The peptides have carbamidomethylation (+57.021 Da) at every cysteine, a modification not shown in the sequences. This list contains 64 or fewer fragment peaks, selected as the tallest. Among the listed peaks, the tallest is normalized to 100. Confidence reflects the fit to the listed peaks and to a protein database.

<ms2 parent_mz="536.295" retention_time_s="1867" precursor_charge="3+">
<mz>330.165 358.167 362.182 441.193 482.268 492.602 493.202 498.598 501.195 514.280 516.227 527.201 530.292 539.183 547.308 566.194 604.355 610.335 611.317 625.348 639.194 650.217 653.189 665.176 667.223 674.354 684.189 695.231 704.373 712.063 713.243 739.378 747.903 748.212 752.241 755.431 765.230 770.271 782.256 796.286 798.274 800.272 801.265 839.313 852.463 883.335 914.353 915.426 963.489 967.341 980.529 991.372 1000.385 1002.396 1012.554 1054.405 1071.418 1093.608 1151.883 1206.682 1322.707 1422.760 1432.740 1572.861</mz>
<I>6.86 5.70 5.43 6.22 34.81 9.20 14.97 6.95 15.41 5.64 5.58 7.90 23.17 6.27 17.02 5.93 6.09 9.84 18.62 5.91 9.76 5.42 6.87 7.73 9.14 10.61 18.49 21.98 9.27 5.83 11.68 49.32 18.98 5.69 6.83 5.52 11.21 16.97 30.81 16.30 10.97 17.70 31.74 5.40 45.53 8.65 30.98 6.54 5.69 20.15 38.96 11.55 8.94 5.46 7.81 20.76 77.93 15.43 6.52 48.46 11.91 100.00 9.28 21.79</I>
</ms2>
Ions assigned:
611.317  y5
739.378  y6 +Q
852.463  y7 +L
980.529  y8 +Q
1093.608  y9 +L
547.308  y9^2+
1206.682  y10 +L
1422.760  y12 +TD
514.280  b5
755.431  b7 +LQ
963.489  y8-NH3
530.292  precursor-H2O^3+
330.165  internal-TDL
Proposed peptide: LATDLLQLQEHIGR
Reliability: almost certain
Matched intensity: 36%
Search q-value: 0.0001
From protein: Phosphoglucomutase (PDIGIT_LOCUS13590, A0A9W4XQD5)
Position in protein: 577-590
Protein's organism: Periconia digitata
Neutral mass: 1605.863 Da
Residues the ladder does not order: L1-A2, T3-D4, E10-R14

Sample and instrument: This one is from Periconia digitata. Peptides were generated by digestion with trypsin. Note that the instrument was timsTOF Pro.